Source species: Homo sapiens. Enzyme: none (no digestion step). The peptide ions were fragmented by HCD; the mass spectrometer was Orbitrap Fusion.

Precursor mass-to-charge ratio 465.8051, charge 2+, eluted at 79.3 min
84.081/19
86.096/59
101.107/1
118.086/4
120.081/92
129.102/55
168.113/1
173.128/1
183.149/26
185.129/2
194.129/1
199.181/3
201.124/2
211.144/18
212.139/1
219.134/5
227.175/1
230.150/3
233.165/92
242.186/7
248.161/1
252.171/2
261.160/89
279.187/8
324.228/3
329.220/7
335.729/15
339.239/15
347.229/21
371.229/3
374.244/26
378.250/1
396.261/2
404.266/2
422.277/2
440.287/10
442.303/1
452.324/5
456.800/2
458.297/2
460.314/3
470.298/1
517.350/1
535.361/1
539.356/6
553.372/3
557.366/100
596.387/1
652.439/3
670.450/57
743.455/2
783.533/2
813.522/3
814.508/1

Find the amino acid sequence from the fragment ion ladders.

Neutral mass 929.596 Da (precursor m/z 465.8051, 2+).

y fragments, read from the C-terminus, starting with one water and one proton (19.018):
y1 118.086: +99.068 = V
y2 219.134: +101.048 = T
y3 347.229: +128.095 = K
y4 460.314: +113.085 = L/I
y5 557.366: +97.052 = P
y6 670.450: +113.084 = L/I
y7 783.533: +113.083 = L/I
Whole peptide (MH+) minus the last y ion: 147.07 = F

b ladder, read from the N-terminal end, beginning with a proton (1.007):
b2 261.160: +260.153 = a gap (could be F + L/I, in either order)
b3 374.244: +113.084 = L/I
b 813.522: +439.278 = residues left unassigned
From the final b ion to the whole peptide (MH+ minus water): 99.07 = V

Matched peptide: FLLPIKTV. Calculated mass: 929.595 Da. Note that the steps do not separate L from I.

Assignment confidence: 99%
Annotation: [(84.081, "imm(K-NH3)"), (86.096, "imm(L/I)"), (101.107, "imm(K)"), (118.086, "y1+"), (120.081, "imm(F)"), (183.149, "LP-CO internal"), (199.181, "LL-CO internal"), (201.124, "y2-H2O+"), (211.144, "LP internal"), (212.139, "KT-H2O internal"), (219.134, "y2+"), (227.175, "LL internal"), (230.150, "KT internal"), (233.165, "a2+"), (242.186, "IK internal"), (261.160, "b2+"), (279.187, "y5++"), (324.228, "LLP internal"), (329.220, "y3-H2O+"), (335.729, "y6++"), (339.239, "PIK internal"), (347.229, "y3+"), (374.244, "b3+"), (440.287, "PIKT internal"), (442.303, "y4-H2O+"), (452.324, "LPIK internal"), (456.800, "parent-H2O++"), (460.314, "y4+"), (539.356, "y5-H2O+"), (557.366, "y5+"), (652.439, "y6-H2O+"), (670.450, "y6+"), (783.533, "y7+"), (813.522, "b7+")]